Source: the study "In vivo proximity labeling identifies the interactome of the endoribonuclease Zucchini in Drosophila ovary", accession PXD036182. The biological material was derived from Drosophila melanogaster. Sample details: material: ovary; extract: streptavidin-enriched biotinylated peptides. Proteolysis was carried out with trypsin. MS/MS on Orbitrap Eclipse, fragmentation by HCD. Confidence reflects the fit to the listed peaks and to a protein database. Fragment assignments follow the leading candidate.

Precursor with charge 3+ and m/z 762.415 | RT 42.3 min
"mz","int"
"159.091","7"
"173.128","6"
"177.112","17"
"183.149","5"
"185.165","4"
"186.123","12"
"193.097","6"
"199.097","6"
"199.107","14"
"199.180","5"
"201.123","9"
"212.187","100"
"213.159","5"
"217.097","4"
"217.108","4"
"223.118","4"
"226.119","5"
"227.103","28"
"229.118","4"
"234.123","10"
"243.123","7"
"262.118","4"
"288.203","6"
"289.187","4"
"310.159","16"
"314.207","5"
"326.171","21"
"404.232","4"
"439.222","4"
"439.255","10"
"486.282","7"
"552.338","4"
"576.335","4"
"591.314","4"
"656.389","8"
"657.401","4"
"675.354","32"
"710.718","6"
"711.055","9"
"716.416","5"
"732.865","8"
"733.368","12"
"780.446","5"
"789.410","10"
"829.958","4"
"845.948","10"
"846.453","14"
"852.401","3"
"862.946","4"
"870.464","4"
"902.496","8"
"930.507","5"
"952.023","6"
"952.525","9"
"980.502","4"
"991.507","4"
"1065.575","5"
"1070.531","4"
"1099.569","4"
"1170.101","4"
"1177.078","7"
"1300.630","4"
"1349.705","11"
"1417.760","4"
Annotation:
* 201.12 = y2-17
* 289.19 = y3
* 326.17 = int. VPE
* 439.26 = int. PEVI
* 552.34 = int. PEVII
* 576.34 = y6
* 591.31 = y9^2
* 675.35 = y11^2
* 732.87 = y12^2
* 733.37 = y12^2 13C
* 789.41 = y13^2
* 845.95 = y14^2
* 846.45 = b14-18^2
* 902.50 = y15^2
* 930.51 = y7
* 952.02 = y16^2
* 952.53 = y16^2 13C
* 1349.71 = y11
Plausible peptides:
* GVPEVIIIDPANHK(+226.08)TSVAAK [90%]
Molecular formula: C102H169N27O30S; Monoisotopic mass: 2284.2249 Da; Bond coverage: 10 of 19; Measured neutral mass: 2284.223 Da; Order not shown by the fragments: G1-E4, P10-A11, N12-H13, T15-V17, A18-K20